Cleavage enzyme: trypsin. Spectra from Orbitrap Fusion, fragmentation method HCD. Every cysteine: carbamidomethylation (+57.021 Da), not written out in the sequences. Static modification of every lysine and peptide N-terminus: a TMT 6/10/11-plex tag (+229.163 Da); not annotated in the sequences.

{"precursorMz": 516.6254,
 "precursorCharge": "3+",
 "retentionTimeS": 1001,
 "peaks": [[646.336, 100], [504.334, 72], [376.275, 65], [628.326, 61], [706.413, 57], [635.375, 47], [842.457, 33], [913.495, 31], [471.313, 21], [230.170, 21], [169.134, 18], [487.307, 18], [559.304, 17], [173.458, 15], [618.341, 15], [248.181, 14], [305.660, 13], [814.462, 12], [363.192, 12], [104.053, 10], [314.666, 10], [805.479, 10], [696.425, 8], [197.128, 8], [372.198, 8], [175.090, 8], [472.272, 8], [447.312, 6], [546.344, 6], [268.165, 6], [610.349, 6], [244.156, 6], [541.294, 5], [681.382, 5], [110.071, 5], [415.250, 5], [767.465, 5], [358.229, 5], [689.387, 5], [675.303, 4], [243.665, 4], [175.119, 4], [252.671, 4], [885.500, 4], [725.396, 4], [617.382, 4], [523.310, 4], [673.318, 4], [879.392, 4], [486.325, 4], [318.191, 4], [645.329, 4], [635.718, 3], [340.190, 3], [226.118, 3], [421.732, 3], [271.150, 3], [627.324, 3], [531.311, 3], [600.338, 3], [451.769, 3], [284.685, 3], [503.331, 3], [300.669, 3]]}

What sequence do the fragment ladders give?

For precursor m/z 516.6254 and charge 3+: neutral mass 1546.854 Da.

y ions read from the C-terminal end; the starting point is water plus a proton (19.018):
y1 376.275: +357.257 = K(+229.16)
y2 504.334: +128.059 = Q
y3 635.375: +131.041 = M
y4 706.413: +71.038 = A
y5 805.479: +99.066 = V
Step from the last y ion to MH+: 742.38 = an unassigned stretch

Stepping through the b ions from the N-terminus, beginning from a proton (1.007):
b2 415.250: +414.243 = tentatively A + N, or G + Q, after taking off the terminal +229.16, order unknown
b3 472.272: +57.022 = G
b4 559.304: +87.032 = S
b5 646.336: +87.032 = S
b7 842.457: +196.121 = tentatively P + V, order unknown
b8 913.495: +71.038 = A
From the last b ion to the whole peptide (MH+ - H2O): 616.36 = an unassigned stretch

Across the two ladders, b 646.336 to the complement of y 805.479: 97.05 = P

Together the steps give [414.243]GSSPVAMQK, with each open stretch written as its mass.

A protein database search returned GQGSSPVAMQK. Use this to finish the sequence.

(+229.16)-GQ weighs 414.243, for the gap of 414.243.
Peptide mass: 1546.854 Da (calculated).

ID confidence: very high, 99%
Peak identities:
* 376.275 = y1
* 504.334 = y2
* 252.671 = y2++
* 635.375 = y3
* 318.191 = y3++
* 706.413 = y4
* 805.479 = y5
* 451.769 = y6++
* 415.250 = b2
* 472.272 = b3
* 559.304 = b4
* 646.336 = b5
* 842.457 = b7
* 913.495 = b8
* 486.325 = y2-H2O
* 487.307 = y2-NH3
* 244.156 = y2-NH3++
* 689.387 = y4-NH3
* 885.500 = y6-NH3
* 541.294 = b4-H2O
* 628.326 = b5-H2O
* 531.311 = a4
* 618.341 = a5
* 814.462 = a7
* 169.134 = internal-PV-CO
* 197.128 = internal-PV
* 268.165 = internal-PVA
* 104.053 = imm. M
* 230.170 = cleaved tag